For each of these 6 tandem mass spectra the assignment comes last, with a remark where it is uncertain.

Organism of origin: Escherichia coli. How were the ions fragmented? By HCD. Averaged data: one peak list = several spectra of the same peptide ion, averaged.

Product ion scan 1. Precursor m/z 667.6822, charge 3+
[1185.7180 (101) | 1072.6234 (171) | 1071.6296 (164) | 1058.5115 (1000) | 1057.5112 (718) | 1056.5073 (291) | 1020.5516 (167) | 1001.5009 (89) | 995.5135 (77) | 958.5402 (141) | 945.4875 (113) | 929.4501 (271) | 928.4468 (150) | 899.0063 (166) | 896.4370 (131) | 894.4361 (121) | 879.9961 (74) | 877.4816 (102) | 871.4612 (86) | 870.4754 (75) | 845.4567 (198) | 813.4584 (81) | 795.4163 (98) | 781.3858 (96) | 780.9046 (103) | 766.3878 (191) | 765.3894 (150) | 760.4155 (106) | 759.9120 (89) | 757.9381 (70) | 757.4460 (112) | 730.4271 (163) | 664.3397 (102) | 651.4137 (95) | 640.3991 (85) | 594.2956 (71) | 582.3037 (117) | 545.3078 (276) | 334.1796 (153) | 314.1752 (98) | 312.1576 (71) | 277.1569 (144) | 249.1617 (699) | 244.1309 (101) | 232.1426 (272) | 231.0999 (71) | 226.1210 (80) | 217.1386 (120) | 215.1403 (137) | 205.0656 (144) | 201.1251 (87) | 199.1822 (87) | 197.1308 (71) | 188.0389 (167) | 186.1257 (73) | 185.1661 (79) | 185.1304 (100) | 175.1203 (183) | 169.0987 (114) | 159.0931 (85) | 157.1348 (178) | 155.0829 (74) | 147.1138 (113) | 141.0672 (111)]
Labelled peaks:
175.1203,y1 +R
545.3078,y5
730.4271,y7 +GK
845.4567,y8 +D
958.5402,y9 +I
1071.6296,y10 +L
757.4460,y14^2
899.0063,y17^2 +GPE
205.0656,b2 +GM[+15.9949]
640.3991,y12-H2O^2
813.4584,y15-NH3^2
141.0672,b2-CH4SO
757.9381,y14^2 13C
1072.6234,y10 13C
Suggested sequence: GM[+15.9949]GPEN[+0.9840]TLILIDGKPVSSR (prob. 0.99)
Matched intensity: 21% | Source protein: Ferrienterobactin receptor (fepA, P05825) | Protein positions: 98-116

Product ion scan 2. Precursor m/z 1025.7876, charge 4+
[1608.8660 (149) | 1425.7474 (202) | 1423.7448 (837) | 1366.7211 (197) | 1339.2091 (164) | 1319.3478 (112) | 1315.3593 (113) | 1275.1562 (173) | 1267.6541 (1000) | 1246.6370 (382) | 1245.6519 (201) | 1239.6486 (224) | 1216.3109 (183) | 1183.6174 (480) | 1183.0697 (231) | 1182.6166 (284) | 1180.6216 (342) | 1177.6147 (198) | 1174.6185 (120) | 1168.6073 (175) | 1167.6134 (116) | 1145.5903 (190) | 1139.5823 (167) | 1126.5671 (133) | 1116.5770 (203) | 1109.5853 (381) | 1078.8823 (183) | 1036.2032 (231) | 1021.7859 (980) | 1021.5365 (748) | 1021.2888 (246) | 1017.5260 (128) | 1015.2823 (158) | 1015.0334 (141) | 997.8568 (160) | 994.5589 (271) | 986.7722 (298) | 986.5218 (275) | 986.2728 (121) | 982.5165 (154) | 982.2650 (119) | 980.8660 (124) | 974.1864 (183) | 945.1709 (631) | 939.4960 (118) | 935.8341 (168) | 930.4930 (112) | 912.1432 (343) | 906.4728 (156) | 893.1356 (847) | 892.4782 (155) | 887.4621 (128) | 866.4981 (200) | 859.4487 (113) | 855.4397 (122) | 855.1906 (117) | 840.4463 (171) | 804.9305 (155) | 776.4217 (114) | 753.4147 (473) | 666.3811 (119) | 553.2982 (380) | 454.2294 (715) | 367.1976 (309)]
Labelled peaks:
945.1709,y27^3
974.1864,y28^3 +S
1078.8823,y31^3 +AQD
1145.5903,y33^3 +LS
1216.3109,y35^3 +IV
454.2294,b5
666.3811,b7 +IV
866.4981,b9 +LS
1180.6216,b12 +AQD
1267.6541,b13 +S
1239.6486,a13
1021.2888,parent-H2O^4
1021.5365,parent-NH3^4
1021.7859,parent-NH3^4 13C
Suggested sequence: GLPADIVLSAQDSDVIKTYVALGLGIGLVAEQSSGEQEEK (prob. 0.60)

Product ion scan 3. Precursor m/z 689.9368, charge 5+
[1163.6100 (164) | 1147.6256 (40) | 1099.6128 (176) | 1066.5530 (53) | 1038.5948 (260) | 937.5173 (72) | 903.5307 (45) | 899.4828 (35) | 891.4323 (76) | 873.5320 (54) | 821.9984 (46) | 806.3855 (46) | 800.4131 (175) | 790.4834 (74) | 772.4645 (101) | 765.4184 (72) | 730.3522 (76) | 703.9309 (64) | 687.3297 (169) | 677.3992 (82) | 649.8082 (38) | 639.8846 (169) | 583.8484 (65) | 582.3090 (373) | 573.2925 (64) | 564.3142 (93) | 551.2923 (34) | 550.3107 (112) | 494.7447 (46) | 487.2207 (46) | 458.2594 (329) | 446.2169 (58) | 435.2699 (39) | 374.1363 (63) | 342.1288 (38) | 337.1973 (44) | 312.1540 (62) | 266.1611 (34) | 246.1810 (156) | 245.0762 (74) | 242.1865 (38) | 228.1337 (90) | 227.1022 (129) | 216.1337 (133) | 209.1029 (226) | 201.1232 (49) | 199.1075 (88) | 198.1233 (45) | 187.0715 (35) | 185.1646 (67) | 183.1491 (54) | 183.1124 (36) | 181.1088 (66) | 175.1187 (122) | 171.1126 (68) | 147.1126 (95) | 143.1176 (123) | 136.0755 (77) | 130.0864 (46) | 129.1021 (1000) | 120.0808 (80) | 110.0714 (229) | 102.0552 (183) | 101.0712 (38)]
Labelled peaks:
147.1126,y1 +K
246.1810,y2 +V
181.1088,y3^2 +D
458.2594,y4 +P
573.2925,y5 +D
730.3522,y13^2
209.1029,b2 +HA
337.1973,b3 +K
891.4323,b8
446.2169,b8^2
494.7447,b9^2 +P
551.2923,b10^2 +I
806.3855,b21^3
129.1021,y1-H2O
130.0864,y1-NH3
312.1540,int(PDV)
101.0712,Imm-Q
102.0552,Imm-E
110.0714,Imm-H
120.0808,Imm-F
136.0755,Imm-Y
Suggested sequence: HAKPEEQAPIYSHIHFTSDLDEVLN[+0.9840]DPDVK (prob. 0.90)
Matched intensity: 44% | Source protein: Uncharacterized oxidoreductase YhhX (yhhX, P46853) | Protein positions: 38-67

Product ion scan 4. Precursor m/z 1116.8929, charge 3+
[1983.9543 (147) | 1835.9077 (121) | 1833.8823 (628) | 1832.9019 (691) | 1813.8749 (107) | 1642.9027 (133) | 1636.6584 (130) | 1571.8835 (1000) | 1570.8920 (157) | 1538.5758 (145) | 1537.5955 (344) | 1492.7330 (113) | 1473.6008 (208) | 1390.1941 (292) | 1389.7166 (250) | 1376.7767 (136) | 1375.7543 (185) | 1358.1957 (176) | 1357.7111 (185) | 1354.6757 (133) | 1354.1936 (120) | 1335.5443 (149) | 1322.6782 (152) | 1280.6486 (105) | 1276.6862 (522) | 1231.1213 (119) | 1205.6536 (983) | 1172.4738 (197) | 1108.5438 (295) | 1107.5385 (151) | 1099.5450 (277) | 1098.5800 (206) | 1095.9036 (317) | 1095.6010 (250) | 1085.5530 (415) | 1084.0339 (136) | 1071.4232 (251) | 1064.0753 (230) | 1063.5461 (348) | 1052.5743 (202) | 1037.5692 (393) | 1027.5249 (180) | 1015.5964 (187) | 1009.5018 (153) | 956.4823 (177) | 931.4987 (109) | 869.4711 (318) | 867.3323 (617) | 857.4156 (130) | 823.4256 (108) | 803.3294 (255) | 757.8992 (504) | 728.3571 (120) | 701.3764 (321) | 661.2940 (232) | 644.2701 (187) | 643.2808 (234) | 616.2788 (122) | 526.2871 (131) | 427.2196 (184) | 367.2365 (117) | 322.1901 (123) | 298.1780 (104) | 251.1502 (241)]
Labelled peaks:
823.4256,y14^2
1009.5018,y17^2 +WAD
1231.1213,y21^2
1280.6486,y22^2 +V
1354.1936,y23^2 +F
1389.7166,y24^2 +A
1357.7111,y24-CH4SO^2
1354.6757,y23^2 13C
1358.1957,y24-CH4SO^2 13C
Suggested sequence: GQNTGIAFVSLKDWADRPGEENKVEAITM[+15.9949]R (prob. 0.60)

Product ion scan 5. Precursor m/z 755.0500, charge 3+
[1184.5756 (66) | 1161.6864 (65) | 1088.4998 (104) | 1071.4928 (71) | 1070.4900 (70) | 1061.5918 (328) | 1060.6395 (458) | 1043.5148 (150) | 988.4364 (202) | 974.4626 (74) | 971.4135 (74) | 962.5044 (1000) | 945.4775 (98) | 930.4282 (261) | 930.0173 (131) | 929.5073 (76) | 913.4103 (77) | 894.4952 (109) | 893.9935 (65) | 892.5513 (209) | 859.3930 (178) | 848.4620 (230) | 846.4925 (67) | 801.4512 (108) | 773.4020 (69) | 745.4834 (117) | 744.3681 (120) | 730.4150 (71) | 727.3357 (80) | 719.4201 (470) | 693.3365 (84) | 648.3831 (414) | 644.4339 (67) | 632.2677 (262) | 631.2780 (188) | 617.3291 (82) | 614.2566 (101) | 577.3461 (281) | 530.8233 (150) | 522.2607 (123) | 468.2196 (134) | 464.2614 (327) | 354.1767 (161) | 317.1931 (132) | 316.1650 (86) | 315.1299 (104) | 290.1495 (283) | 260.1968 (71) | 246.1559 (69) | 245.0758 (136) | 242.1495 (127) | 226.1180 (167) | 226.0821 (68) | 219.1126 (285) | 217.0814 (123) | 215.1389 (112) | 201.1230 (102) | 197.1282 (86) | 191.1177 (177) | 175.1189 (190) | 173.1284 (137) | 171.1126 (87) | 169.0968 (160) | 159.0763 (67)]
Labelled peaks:
175.1189,y1 +R
246.1559,y2 +A
317.1931,y3 +A
464.2614,y4 +F
577.3461,y5 +L
648.3831,y6 +A
719.4201,y7 +A
848.4620,y8 +E
962.5044,y9 +N
159.0763,b2 +GT
974.4626,b11
945.4775,y9-NH3
290.1495,int(FAA)
315.1299,int(NEA)
Suggested sequence: GTPGFSGADLAN[+0.9840]LVNEAALFAAR (prob. 0.98)
Matched intensity: 36% | Source protein: ATP-dependent zinc metalloprotease FtsH (ftsH, P0AAI3) | Protein positions: 352-374

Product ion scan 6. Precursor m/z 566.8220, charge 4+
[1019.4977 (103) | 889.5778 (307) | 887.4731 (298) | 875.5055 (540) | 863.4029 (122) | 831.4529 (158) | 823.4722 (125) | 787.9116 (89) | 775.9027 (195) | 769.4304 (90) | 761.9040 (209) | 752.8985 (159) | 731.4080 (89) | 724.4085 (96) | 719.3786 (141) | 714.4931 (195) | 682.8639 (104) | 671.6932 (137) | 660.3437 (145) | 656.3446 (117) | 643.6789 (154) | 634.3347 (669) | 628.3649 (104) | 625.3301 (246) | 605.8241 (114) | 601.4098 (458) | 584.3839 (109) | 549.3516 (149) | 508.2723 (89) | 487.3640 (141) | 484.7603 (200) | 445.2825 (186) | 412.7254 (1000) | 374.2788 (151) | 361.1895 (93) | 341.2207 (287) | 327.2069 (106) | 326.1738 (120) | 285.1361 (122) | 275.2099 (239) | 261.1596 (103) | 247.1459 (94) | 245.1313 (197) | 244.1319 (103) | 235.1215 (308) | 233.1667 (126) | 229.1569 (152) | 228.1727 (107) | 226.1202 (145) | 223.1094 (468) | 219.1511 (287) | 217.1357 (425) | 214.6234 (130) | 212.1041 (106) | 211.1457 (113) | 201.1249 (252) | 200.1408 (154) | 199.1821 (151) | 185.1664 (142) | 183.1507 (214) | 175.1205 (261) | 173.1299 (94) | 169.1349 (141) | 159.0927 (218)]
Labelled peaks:
275.2099,y2 +KK
374.2788,y3 +V
487.3640,y4 +L
601.4098,y5 +N
714.4931,y6 +L
235.1215,b2 +HP
831.4529,b8
484.7603,b9^2 +H
605.8241,b11^2 +LE
634.3347,b12^2 +G
682.8639,b13^2 +P
775.9027,b14^2 +W
584.3839,y5-NH3
625.3301,b12-H2O^2
327.2069,int(NLV)
341.2207,int(LNL)
159.0927,Imm-W
Suggested sequence: HPNQALGLHLEGPWLNLVKK (prob. 0.99)
Matched intensity: 31% | Source protein: N-acetylglucosamine-6-phosphate deacetylase (nagA, P0AF18) | Protein positions: 121-140